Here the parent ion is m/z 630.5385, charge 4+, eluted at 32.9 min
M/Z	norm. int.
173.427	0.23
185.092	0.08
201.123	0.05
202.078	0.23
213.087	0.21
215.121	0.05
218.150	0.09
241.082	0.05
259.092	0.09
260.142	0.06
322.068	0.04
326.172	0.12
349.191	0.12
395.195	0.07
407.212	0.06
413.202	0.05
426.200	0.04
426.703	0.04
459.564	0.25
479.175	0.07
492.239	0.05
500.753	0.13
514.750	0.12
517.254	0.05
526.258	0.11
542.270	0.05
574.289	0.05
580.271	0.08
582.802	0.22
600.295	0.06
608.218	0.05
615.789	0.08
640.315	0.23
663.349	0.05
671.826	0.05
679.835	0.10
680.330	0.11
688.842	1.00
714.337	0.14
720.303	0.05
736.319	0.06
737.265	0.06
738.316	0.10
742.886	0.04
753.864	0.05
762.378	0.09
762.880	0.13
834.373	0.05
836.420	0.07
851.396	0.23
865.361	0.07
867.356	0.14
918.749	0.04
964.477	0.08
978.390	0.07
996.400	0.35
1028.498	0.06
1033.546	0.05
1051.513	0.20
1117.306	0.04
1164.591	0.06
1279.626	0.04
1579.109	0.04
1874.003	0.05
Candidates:
- MKFSDEEEFPDLSLHNNHMAK 0.99
Formula: C109H163N29O36S2 | Calculated monoisotopic mass: 2518.1257 Da | Mass error: -0.3 ppm | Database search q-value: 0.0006 | Species: Salmo salar | Observed mass: 2518.125 Da
Ions assigned:
* 185.092 = int(PD-CO)
* 201.123 = y2-NH3
* 213.087 = int(PD)
* 218.150 = y2
* 241.082 = int(EE-H2O)
* 259.092 = int(EE)
* 260.142 = b2
* 326.172 = int(PDL)
* 349.191 = y3
* 407.212 = b3
* 413.202 = int(PDLS)
* 426.200 = y7^2
* 426.703 = y7^2 iso1
* 459.564 = y12^3
* 479.175 = int(FSDE)
* 517.254 = y9-H2O^2
* 526.258 = y9^2
* 574.289 = y10-NH3^2
* 582.802 = y10^2
* 600.295 = y5
* 640.315 = y11^2
* 663.349 = int(PDLSLH)
* 679.835 = y12-H2O^2
* 680.330 = y12-NH3^2
* 688.842 = y12^2
* 714.337 = y6
* 720.303 = b6-H2O
* 738.316 = b6
* 753.864 = y13-NH3^2
* 762.378 = y13^2
* 762.880 = y13^2 iso1
* 834.373 = y7-NH3
* 851.396 = y7
* 867.356 = b7
* 964.477 = y8
* 978.390 = b8-H2O
* 996.400 = b8
* 1051.513 = y9
* 1164.591 = y10
* 1279.626 = y11

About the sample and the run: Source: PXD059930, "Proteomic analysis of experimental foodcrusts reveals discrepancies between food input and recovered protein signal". Salmon, beef fat and beetroot were mixed in 20% steps (21 mixtures), cooked repeatedly in ceramic vessels and the charred foodcrust was sampled after the 1st, 5th and 9th cooking and after 52 days of burial. Proteomics tested how well the recovered proteins reflect the food input. This deposit holds a few food reference runs and a foodcrust run. The proteins underwent trypsin digestion. Measured on Orbitrap Fusion (HCD).